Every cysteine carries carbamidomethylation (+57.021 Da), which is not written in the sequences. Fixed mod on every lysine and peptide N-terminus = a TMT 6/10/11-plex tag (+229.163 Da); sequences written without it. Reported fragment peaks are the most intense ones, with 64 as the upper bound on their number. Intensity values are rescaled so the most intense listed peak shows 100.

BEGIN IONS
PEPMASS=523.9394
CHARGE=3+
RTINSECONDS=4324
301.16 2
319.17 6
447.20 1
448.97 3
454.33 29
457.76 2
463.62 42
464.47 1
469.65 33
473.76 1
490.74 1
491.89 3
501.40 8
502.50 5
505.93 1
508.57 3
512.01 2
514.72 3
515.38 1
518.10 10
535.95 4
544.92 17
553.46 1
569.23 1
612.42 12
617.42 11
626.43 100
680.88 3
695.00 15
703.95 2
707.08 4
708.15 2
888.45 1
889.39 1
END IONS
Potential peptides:
1. KGNNESYHY (prob. 0.99)
Molecular formula: C64[13C]8H106N16[15N]2O21; Theoretical neutral mass: 1568.7989 Da; Share of listed intensity explained: 65%; Bonds covered: 5 of 8; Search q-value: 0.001; Protein: 1,4-alpha-glucan branching enzyme (Gbe1, A0A0G2JTB2); Residues: 579-587; Taxon: Rattus norvegicus; Peptide ends: one end was not made by the enzyme; Order not shown by the fragments: K1-G2, N3-E5
Annotated peaks:
* 301.16 = y(2)-18
* 319.17 = y(2)
* 463.62 = y(7)^2+
* 501.40 = b(5)^2+
* 518.10 = parent-18^3+
* 535.95 = b(6)-18^2+
* 544.92 = b(6)^2+
* 569.23 = y(4)
* 617.42 = b(7)-18^2+
* 626.43 = b(7)^2+
* 695.00 = b(8)^2+

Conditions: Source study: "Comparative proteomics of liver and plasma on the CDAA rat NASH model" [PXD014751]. Sampled organism(s): Rattus norvegicus. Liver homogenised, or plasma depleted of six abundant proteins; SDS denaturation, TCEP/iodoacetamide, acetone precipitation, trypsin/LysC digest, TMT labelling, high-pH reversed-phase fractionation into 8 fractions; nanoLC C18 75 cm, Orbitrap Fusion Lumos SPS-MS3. Sample details: strain: Han Wistar (RjHan:WI); time: 12 weeks on diet; diet: CDAA and CSAA animals mixed in one TMT plex. Proteins were digested with trypsin. The peptide ions were fragmented by CID; the mass spectrometer was Orbitrap Fusion Lumos. MS2 resolution: low (0.5 m/z tolerance).